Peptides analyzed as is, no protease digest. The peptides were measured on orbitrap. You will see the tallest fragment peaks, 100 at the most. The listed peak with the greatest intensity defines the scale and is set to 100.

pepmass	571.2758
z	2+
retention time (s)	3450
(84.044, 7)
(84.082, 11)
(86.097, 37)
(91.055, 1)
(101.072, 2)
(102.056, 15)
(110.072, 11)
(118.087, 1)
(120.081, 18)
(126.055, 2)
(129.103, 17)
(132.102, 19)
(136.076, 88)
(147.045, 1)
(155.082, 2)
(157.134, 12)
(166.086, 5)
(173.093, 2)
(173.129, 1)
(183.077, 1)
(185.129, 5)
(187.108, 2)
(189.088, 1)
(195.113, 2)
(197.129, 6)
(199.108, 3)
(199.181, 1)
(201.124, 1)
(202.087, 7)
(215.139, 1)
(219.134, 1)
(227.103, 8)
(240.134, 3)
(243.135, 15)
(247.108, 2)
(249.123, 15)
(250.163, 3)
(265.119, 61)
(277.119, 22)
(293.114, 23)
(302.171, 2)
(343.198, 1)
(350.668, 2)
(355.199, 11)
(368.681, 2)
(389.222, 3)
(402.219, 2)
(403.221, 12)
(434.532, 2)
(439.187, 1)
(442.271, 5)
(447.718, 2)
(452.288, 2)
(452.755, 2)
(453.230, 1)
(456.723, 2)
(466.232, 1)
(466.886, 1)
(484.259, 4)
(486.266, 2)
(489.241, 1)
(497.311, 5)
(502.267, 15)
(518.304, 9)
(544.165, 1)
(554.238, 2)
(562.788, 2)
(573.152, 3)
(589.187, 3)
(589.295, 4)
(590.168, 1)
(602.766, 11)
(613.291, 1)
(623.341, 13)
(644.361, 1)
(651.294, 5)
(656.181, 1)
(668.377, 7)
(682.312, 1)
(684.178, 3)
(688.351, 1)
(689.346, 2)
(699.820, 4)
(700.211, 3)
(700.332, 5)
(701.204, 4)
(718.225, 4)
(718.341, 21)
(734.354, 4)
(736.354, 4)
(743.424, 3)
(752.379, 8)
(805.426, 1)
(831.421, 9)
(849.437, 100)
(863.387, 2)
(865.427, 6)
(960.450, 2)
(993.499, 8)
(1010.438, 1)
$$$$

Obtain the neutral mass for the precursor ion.
Computed: 1140.537 Da. Method: (m/z − 1.00728) × 2.

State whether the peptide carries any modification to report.
No modification to report.

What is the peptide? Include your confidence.
YEPEKFSEI (95%)

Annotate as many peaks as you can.
132.10 y1+ | 623.34 y5+ | 752.38 y6+ | 849.44 y7+ | 293.11 b2+ | 243.14 y2-H2O+ | 831.42 y7-H2O+ | 863.39 b7-H2O+ | 265.12 a2+ | 199.11 int EP-CO | 227.10 int EP | 355.20 int PEK | 502.27 int PEKF | 589.30 int PEKFS | 718.34 int PEKFSE | 84.04 immonium E-H2O | 84.08 immonium K-NH3 | 86.10 immonium L/I | 102.06 immonium E | 120.08 immonium F | 136.08 immonium Y

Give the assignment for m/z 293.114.
The peak at m/z 293.114 is assigned to b2+, which represents the first 2 residues (YE), charge 1+.

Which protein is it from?
DnaJ homolog subfamily C member 13 (DNAJC13, O75165), residues 1183 to 1191.

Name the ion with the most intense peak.
m/z 849.437 = y7+; the last 7 residues (PEKFSEI), charge 1+.